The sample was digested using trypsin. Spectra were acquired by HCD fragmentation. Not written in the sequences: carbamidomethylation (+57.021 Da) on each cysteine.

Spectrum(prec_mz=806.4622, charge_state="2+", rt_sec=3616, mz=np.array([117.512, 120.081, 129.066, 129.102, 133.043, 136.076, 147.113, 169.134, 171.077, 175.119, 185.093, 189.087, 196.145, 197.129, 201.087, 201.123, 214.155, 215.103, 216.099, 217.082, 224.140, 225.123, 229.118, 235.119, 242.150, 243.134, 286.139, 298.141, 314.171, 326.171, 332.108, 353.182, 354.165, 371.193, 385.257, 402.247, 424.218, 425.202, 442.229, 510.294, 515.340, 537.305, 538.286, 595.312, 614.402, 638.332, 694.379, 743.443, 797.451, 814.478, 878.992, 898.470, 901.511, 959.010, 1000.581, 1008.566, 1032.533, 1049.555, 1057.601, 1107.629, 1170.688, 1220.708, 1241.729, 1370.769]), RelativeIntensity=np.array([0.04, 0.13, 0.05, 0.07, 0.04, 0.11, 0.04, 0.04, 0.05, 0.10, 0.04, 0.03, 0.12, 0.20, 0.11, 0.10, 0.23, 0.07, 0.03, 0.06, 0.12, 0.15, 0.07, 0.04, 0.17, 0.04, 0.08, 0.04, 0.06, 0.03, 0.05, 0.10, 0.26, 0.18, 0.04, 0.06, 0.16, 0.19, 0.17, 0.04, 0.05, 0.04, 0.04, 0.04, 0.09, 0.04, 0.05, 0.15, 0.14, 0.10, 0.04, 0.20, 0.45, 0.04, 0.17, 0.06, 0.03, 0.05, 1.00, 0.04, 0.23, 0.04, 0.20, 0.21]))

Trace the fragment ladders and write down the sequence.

The precursor at m/z 806.4622 with charge 2+ has a neutral mass of 1610.910 Da.

y ladder from the C-terminus, baseline water + proton = 19.018:
y1 175.119: +156.101 = R
y3 402.247: +227.128 = maybe A + R, or L/I + N, or Q + V; order not shown
y5 614.402: +212.155 = maybe L/I + V; order not shown
y6 743.443: +129.041 = E
y7 814.478: +71.035 = A
y8 901.511: +87.033 = S
y9 1000.581: +99.070 = V
y10 1057.601: +57.020 = G
y11 1170.688: +113.087 = L/I
y12 1241.729: +71.041 = A
y13 1370.769: +129.040 = E
Last y -> MH+ (whole peptide): 241.15 = maybe L/I + Q; order not shown

From the N-terminus, the b series, with one proton (1.007) as its origin:
b2 242.150: +241.143 = maybe L/I + Q; order not shown
b3 371.193: +129.043 = E
b4 442.229: +71.036 = A

From these steps alone: [241.143]EALGVSAE[212.155][227.128]R. Mass does not tell L from I, so L stands for either.

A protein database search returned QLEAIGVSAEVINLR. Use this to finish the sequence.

Gap 241.143 -> QL (241.143)
Gap 212.155 -> VI (212.152)
Gap 227.128 -> NL (227.127)
Calculated mass 1610.899 Da; observed 1610.910 Da.

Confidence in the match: 99%
Annotation: 175.119: y1, 201.087: internal-EA, 201.123: internal-EV-CO, 214.155: a2, 224.140: b2-H2O, 225.123: b2-NH3, 229.118: internal-EV, 242.150: b2, 243.134: internal-LE, 314.171: internal-LEA, 353.182: b3-H2O, 354.165: b3-NH3, 371.193: b3, 402.247: y3, 424.218: b4-H2O, 425.202: b4-NH3, 442.229: b4, 537.305: b5-H2O, 538.286: b5-NH3, 595.312: b6-NH3, 614.402: y5, 694.379: b7-NH3, 743.443: y6, 797.451: p-H2O²⁺, 814.478: y7, 901.511: y8, 1000.581: y9, 1057.601: y10, 1170.688: y11, 1241.729: y12, 1370.769: y13